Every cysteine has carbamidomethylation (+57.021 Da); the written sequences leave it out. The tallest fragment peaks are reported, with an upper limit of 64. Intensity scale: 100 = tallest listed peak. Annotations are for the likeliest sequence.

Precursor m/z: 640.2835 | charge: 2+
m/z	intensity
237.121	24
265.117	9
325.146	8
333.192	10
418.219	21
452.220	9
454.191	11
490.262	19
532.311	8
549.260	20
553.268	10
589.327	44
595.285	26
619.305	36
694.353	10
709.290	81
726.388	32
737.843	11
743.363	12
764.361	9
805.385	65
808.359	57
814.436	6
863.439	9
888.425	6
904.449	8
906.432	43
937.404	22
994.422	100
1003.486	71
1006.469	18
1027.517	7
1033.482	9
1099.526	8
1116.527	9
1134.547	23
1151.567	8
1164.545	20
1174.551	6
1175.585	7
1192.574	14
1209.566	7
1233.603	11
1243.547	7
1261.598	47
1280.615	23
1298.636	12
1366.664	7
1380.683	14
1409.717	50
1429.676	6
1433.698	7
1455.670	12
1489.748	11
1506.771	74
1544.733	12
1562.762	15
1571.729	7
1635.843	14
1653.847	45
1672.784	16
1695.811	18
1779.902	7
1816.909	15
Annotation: 418.219 y3; 454.191 b5-H2O; 549.260 y4; 709.290 y5; 808.359 y6; 937.404 y7; 994.422 y8
Ranked matches:
- EGVGEVCMWGR (prob. 99%)
Mods: only the fixed ones
Formula: C53H82N16O17S2
Backbone bonds with an ion: 6 of 10
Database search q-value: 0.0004
Organism: Mus musculus
Order not fixed by the main ion series: E1-V3, W9-R11

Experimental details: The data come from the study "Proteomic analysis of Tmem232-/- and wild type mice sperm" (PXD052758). Organism of origin: Mus musculus. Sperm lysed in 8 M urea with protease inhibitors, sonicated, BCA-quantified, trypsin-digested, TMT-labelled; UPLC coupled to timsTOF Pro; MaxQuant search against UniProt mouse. Conditions of this sample: material: sperm from caudal epididymis; time: 8 weeks old; multiplexed genotypes: Tmem232 knockout and wild type. The peptides come from proteins digested with trypsin. The instrument used was timsTOF Pro. Processing: isotope clusters collapsed and converted to charge 1; other peaks left as measured.